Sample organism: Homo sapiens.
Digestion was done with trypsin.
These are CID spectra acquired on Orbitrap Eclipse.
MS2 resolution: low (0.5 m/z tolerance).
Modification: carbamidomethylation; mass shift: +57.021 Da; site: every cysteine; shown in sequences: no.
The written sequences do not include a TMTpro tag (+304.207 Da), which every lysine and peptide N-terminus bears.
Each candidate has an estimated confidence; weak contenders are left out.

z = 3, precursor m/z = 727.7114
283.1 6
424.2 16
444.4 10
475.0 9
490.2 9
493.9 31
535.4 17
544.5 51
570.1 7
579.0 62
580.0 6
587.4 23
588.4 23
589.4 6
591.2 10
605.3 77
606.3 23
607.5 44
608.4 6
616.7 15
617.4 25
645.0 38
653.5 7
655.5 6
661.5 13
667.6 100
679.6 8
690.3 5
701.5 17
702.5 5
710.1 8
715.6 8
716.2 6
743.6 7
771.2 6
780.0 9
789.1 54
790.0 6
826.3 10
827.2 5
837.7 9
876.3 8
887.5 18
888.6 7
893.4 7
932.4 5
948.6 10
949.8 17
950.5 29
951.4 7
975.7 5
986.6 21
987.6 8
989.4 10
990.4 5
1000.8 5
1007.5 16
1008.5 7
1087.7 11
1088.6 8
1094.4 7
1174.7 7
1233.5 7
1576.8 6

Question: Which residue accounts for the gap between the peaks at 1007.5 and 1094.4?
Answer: The observed gap, 86.9, agrees with the residue mass of serine (S), 87.0.

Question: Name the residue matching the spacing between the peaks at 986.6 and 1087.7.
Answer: They sit 101.1 apart, and that matches threonine (T) (residue mass 101.0).

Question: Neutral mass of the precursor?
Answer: Evaluating 3 × (m/z − 1.00728) gives 2180.112 Da.

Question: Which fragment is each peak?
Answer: y2 at 283.1, b6²⁺ at 444.4, y4-H2O at 490.2, b7²⁺ at 493.9, b8²⁺ at 544.5, b9-H2O²⁺ at 579.0, y5 at 605.3, y5 iso1 at 606.3, b10-H2O²⁺ at 607.5, b10²⁺ at 616.7, b11²⁺ at 645.0, b4 at 701.5, b4 iso1 at 702.5, b13-H2O²⁺ at 780.0, b13²⁺ at 789.1, b14²⁺ at 837.7, y7-NH3 at 876.3, b6 at 887.5, b6 iso1 at 888.6, y7 at 893.4, y8-H2O at 932.4, b7 at 986.6, b7 iso1 at 987.6, y9-H2O at 989.4, b17²⁺ at 1000.8, y9 at 1007.5, y9 iso1 at 1008.5, b8 at 1087.7, b8 iso1 at 1088.6, y10 at 1094.4, b9 at 1174.7, b13 at 1576.8

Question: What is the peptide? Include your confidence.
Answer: ALVIGEVTSGGCQPPQTY (prob. 0.99)

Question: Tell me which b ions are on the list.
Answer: b4, b6, b7, b8, b9, b10, b11, b13, b14 and b17.

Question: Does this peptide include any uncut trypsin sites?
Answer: None present.

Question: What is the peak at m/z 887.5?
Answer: The ion at m/z 887.5 is b6, corresponding to the first 6 residues (ALVIGE), charge 1+.